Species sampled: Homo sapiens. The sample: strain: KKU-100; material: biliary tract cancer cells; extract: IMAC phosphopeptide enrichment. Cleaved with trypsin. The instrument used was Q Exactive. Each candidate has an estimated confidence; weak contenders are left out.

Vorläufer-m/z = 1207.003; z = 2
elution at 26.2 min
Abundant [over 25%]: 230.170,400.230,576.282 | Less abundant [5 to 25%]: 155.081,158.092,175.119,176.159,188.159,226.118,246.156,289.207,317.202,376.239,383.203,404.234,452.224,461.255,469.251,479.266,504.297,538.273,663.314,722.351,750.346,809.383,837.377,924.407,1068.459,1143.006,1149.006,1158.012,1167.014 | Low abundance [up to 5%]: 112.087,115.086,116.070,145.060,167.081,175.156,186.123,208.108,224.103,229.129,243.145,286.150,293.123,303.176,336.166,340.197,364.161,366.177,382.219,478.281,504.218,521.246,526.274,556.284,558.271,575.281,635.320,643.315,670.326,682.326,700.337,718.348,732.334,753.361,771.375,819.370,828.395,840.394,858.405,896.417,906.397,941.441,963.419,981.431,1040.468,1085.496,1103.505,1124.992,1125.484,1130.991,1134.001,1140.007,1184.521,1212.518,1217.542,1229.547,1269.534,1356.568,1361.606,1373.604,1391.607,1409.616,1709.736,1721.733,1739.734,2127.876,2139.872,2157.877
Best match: [TMT6plex]-SSGNSSSSGSGSGSTSAGSSS[Phospho]PGAR picked at isotope +1
Conf.: fairly confident
Matched intensity: 47%; Organism: Homo sapiens; Observed mass: 2411.991 Da (M+1 peak); Order not fixed by the main ion series: N4-S21
Peak assignments:
175.119	y1
246.156	y2
303.176	y3
400.230	y4
317.202	b1
404.234	b2
461.255	b3
158.092	y1-NH3
229.129	y2-NH3
286.150	y3-NH3
382.219	y4-H2O
383.203	y4-NH3
469.251	y5-H3PO4
556.284	y6-H3PO4
643.315	y7-H3PO4
700.337	y8-H3PO4
771.375	y9-H3PO4
858.405	y10-H3PO4
1103.505	y13-H3PO4
1391.607	y17-H3PO4
1739.734	y21-H3PO4
558.271	b4-NH3
732.334	b6-NH3
819.370	b7-NH3
906.397	b8-NH3
963.419	b9-NH3
289.207	a1
376.239	a2
226.118	PGA internal
112.087	imm(R-NH3)
230.170	tag ion